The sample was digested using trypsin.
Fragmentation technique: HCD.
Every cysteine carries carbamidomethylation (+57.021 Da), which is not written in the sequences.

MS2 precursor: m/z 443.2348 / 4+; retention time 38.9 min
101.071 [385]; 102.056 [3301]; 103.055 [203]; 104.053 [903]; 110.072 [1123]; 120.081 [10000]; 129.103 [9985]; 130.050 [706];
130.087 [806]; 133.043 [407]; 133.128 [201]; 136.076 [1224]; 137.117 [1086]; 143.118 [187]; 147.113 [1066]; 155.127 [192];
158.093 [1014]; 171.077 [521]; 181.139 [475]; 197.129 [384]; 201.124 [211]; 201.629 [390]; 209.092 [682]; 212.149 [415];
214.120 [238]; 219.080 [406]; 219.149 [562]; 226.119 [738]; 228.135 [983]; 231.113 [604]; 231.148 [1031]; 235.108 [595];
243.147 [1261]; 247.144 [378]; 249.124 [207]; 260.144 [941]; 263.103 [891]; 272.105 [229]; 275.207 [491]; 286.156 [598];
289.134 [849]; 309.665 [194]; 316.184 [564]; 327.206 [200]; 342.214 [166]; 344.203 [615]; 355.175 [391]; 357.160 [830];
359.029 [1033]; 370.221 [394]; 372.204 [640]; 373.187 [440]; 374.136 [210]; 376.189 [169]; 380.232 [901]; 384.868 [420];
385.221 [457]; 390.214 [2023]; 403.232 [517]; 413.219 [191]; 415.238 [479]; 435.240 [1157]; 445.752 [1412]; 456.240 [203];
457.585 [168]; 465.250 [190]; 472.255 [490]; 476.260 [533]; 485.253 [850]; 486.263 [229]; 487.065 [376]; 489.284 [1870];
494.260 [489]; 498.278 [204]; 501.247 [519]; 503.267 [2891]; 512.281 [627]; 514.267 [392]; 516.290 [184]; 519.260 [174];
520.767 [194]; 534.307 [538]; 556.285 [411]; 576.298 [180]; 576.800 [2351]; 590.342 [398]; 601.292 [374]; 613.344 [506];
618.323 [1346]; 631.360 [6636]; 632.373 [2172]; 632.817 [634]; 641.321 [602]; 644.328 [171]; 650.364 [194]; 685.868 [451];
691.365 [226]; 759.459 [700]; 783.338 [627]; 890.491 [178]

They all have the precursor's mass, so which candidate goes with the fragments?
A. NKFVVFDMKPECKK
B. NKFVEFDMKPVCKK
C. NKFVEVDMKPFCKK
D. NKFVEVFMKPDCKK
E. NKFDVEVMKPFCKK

Selected: B, NKFVEFDMKPVCKK.

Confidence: almost certain, 99%
Explained peaks: y1 (147.113), y2 (275.207), y3 (435.240), y4 (534.307), y5 (631.360), y5 2+ (316.184), y6 (759.459), y6 2+ (380.232), y7 (890.491), y7 2+ (445.752), y8 2+ (503.267), y9 2+ (576.800), y9 3+ (384.868), y10 2+ (641.321), b2 (243.147), b3 (390.214), b4 (489.284), b5 (618.323), b5 2+ (309.665), y1-H2O (129.103), y1-NH3 (130.087), y8-H2O 2+ (494.260), y10-NH3 2+ (632.817), b2-NH3 (226.119), b3-H2O (372.204), b3-NH3 (373.187), b4-NH3 (472.255), b5-NH3 (601.292), PV internal (197.129), FV-CO internal (219.149), FD-CO internal (235.108), FV internal (247.144), MK internal (260.144), FD internal (263.103), CK internal (289.134), PVC internal (357.160), FVE internal (376.189), KPVC internal (485.253), imm(E) (102.056), imm(M) (104.053), imm(F) (120.081), imm(C(cam)) (133.043)